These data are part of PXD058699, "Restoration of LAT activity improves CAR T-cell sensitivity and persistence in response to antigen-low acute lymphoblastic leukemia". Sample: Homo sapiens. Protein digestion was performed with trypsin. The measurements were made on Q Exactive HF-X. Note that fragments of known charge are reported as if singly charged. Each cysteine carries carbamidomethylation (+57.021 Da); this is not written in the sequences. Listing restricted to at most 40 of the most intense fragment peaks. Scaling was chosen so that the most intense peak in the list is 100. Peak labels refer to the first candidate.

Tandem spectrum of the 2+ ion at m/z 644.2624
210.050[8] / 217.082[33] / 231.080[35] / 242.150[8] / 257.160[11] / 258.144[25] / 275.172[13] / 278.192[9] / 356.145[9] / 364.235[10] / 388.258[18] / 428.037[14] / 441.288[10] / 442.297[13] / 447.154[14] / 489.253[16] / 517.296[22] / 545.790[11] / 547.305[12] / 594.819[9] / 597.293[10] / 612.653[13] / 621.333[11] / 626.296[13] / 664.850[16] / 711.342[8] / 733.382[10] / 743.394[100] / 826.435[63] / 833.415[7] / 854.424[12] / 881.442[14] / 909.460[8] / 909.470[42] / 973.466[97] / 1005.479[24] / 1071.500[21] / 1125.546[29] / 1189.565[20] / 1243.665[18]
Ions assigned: [(275.172, "y2"), (388.258, "y3"), (517.296, "y4"), (743.394, "y6"), (217.082, "b2"), (257.160, "y2-H2O"), (258.144, "y2-NH3"), (826.435, "y7-H3PO4"), (973.466, "y8-H3PO4"), (447.154, "b4-H3PO4"), (242.150, "int(LQ)"), (356.145, "int(PEE)"), (597.293, "int(PEELQ)")]
What it could be:
#1 SEM(ox)T(ph)PEELQK, secure
Modifications: oxidation on M3 and phosphorylation on T4
Formula: C49H83N12O24PS
Theoretical neutral mass: 1286.5102 Da
Bonds covered: 5 of 9
Observed mass: 1286.510 Da